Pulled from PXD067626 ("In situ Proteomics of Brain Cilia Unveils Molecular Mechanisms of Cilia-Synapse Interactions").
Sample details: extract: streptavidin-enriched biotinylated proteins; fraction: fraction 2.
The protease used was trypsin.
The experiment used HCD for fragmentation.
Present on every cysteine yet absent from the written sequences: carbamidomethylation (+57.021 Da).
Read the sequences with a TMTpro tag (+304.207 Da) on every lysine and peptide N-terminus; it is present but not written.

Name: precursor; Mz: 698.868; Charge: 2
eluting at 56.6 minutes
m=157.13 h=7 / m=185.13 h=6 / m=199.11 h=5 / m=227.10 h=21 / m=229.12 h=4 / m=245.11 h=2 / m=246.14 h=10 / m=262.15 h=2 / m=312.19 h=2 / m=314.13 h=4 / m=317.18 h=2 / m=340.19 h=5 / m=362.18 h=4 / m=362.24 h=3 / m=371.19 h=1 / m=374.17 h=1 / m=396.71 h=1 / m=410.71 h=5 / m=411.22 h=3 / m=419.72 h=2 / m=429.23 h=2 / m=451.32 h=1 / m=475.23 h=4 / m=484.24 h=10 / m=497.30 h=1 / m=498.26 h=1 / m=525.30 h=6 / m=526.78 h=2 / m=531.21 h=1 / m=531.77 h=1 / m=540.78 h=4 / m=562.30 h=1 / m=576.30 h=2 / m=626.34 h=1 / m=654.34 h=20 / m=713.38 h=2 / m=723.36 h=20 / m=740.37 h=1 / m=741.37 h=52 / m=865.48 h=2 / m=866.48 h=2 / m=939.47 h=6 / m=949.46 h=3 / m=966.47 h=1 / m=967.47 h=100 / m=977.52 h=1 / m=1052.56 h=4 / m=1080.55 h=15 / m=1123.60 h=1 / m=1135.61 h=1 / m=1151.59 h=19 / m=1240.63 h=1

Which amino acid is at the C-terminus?
Asparagine (N)

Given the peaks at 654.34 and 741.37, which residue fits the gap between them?
For a gap of 87.03, the match is serine (S), with residue mass 87.03.

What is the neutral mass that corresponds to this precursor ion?
1395.721 Da, found by subtracting 1.00728 from the m/z and multiplying the difference by 2.

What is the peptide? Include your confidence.
GYESPEIALN
Conf.: 0.99
Runners-up: none in contention

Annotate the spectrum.
| m/z | ion |
|---|---|
| 246.14 | y(2) |
| 317.18 | y(3) |
| 362.24 | b(1) |
| 525.30 | b(2) |
| 654.34 | b(3) |
| 741.37 | b(4) |
| 967.47 | b(6) |
| 1080.55 | b(7) |
| 1151.59 | b(8) |
| 229.12 | y(2)-NH3 |
| 723.36 | b(4)-H2O |
| 949.46 | b(6)-H2O |
| 497.30 | a(2) |
| 626.34 | a(3) |
| 713.38 | a(4) |
| 939.47 | a(6) |
| 1052.56 | a(7) |
| 1123.60 | a(8) |
| 157.13 | internal-IA-CO |
| 185.13 | internal-IA |
| 199.11 | internal-PE-CO |
| 227.10 | internal-PE |
| 314.13 | internal-ESP |
| 340.19 | internal-PEI |
| 411.22 | internal-PEIA |

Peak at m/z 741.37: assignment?
m/z 741.37 is identified as b(4), representing the first 4 residues (GYES), charge 1+.

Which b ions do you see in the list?
b1, b2, b3, b4, b6, b7 and b8.